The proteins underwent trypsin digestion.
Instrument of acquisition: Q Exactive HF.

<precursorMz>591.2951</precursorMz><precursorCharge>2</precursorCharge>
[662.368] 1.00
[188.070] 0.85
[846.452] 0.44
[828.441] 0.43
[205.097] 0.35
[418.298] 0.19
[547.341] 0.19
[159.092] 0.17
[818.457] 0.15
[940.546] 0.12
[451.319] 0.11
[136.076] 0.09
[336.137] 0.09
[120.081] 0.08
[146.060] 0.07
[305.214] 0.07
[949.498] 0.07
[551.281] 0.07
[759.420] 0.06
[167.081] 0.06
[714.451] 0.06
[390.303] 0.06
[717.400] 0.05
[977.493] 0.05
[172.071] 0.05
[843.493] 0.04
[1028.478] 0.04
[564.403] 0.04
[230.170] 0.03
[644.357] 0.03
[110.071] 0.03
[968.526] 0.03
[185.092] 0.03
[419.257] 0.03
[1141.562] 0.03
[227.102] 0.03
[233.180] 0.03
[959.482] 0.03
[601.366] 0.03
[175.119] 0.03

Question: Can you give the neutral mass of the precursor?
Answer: 1180.576 Da, found by subtracting 1.00728 from the m/z and multiplying the difference by 2.

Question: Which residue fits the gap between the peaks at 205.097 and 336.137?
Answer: Peak-to-peak difference 131.040; matches methionine (M), residue mass 131.040.

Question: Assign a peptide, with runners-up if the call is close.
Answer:
  [TMTpro]-LEDPSMW (high, 99%)

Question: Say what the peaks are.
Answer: {"y_1": 205.097, "y_2": 336.137, "b_1": 418.298, "b_2": 547.341, "b_3": 662.368, "b_4": 759.420, "b_5": 846.452, "b_6": 977.493, "b_3-18": 644.357, "b_5-18": 828.441, "b_6-18": 959.482, "a_1": 390.303, "a_5": 818.457, "a_6": 949.498, "internal PS-18": 167.081, "internal PS": 185.092, "W immonium": 159.092, "cleaved tag": 305.214}

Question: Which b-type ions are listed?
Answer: b1, b2, b3, b4, b5 and b6.